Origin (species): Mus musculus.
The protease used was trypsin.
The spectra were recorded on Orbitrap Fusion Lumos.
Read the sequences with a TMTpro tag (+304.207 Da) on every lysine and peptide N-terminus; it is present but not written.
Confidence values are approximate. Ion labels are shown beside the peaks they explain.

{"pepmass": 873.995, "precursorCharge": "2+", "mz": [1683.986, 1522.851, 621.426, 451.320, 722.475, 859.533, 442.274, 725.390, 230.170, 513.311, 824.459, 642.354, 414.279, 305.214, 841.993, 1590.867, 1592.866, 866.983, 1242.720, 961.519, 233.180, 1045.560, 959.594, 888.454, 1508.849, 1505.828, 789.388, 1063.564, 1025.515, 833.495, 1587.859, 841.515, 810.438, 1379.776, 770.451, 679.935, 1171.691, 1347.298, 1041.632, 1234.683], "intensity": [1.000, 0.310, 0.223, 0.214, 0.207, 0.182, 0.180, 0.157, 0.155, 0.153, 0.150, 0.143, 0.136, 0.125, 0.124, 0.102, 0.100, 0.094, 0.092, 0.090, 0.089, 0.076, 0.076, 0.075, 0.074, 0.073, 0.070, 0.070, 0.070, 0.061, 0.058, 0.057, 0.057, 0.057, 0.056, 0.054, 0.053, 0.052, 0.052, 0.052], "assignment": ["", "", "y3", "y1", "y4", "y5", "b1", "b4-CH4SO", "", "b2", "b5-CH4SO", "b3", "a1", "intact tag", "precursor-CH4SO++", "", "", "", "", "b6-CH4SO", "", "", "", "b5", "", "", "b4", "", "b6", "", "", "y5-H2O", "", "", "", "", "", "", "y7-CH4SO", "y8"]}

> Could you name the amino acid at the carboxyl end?
Residue: lysine (K).

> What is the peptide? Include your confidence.
HAEM(+15.99)VHTGLK (99%)

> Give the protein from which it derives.
Adenylyl cyclase-associated protein 1 (Cap1, P40124), residues 71 to 80.

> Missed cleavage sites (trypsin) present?
There are none.